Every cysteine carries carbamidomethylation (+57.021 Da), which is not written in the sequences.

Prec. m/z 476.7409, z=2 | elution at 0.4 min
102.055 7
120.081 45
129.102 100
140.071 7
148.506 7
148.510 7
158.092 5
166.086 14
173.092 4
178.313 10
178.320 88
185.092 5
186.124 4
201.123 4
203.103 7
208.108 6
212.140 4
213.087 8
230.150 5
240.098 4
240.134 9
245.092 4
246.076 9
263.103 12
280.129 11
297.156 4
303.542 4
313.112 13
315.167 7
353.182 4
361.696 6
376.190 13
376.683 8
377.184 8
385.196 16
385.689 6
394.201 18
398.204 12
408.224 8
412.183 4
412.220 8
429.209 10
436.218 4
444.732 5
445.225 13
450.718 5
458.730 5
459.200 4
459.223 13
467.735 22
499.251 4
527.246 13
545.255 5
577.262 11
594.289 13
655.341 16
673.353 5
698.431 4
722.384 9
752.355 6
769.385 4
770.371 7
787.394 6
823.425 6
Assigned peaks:
| m/z | ion |
|---|---|
| 166.086 | y1 +F |
| 280.129 | y2 +N |
| 408.224 | y3 +K |
| 594.289 | y5 +GE |
| 722.384 | y6 +K |
| 361.696 | y6++ |
| 823.425 | y7 +T |
| 412.220 | y7++ |
| 545.255 | b5 |
| 673.353 | b6 +K |
| 787.394 | b7 +N |
| 394.201 | b7++ |
| 263.103 | y2-NH3 |
| 577.262 | y5-NH3 |
| 353.182 | y6-NH3++ |
| 213.087 | b2-H2O |
| 398.204 | b4-H2O |
| 527.246 | b5-H2O |
| 655.341 | b6-H2O |
| 769.385 | b7-H2O |
| 770.371 | b7-NH3 |
| 385.196 | b7-H2O++ |
| 385.689 | b7-NH3++ |
| 102.055 | a1 |
| 203.103 | a2 |
| 467.735 | prec-H2O++ |
| 186.124 | internal-KG |
| 212.140 | internal-TK-H2O |
| 230.150 | internal-TK |
| 297.156 | internal-KGE-H2O |
| 315.167 | internal-KGE |
| 429.209 | internal-GEKN |
| 120.081 | immonium F |
Putative IDs:
1. ETKGEKNF [confident]
Calculated mass: 951.4662 Da; Mass error: +1.1 ppm; Share of listed intensity explained: 47%; Bond coverage: 6 of 7; Protein match: Complement component C9 (C9, P02748); Location: 205-212; Species: Homo sapiens; Neutral mass: 951.467 Da; Residues the ladder does not order: G4-E5

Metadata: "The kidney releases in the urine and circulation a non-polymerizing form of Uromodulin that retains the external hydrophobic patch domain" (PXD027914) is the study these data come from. The sample derives from Homo sapiens. The sample: method: Orbitrap Fusion Lumos, chymotrypsin digest, EThcD. The peptides result from digestion with chymotrypsin. Fragmentation: HCD.